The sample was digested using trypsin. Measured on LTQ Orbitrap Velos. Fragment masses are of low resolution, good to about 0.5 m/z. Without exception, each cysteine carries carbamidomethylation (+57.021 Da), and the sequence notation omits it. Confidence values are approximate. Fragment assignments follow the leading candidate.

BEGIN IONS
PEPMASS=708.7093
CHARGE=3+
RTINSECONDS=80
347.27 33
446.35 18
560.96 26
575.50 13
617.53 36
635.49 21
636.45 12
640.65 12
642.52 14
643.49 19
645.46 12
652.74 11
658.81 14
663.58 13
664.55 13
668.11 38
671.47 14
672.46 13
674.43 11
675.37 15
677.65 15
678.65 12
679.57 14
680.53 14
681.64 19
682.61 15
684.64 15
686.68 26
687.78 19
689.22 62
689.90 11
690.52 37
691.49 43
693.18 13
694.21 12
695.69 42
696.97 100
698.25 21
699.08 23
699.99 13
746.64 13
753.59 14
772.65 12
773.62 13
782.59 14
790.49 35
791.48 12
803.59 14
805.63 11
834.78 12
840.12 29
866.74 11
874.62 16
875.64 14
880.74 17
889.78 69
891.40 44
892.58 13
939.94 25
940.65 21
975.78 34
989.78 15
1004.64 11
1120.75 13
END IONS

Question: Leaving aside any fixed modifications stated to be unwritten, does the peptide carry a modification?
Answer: No modifications to list.

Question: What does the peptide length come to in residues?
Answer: The peptide is 19 residues long.

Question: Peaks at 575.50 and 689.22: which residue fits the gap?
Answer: Gap 113.72: asparagine (N), residue mass 114.04.

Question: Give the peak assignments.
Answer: {"347.27": "y3 +TAR", "446.35": "y4 +V", "575.50": "y5 +E", "689.22": "y6 +N", "790.49": "y7 +T", "891.40": "y8 +T", "1004.64": "y9 +L", "1120.75": "b10", "560.96": "b10(2+)", "617.53": "b11(2+) +L", "668.11": "b12(2+) +T", "840.12": "b15(2+) +TNE", "889.78": "b16(2+) +V", "975.78": "b18(2+) +TA", "791.48": "y7+i", "892.58": "y8+i"}

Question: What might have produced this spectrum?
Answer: KYFPDATILALTTNEVTAR
Chance of being right: 99%

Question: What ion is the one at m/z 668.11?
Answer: mz=668.11; ion=b12(2+); description=the first 12 residues (KYFPDATILALT), charge 2+

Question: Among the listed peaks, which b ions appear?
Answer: b10, b11, b12, b15, b16 and b18.

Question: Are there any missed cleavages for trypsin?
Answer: Missed after K1; count 1.

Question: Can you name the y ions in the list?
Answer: y3, y4, y5, y6, y7, y8 and y9.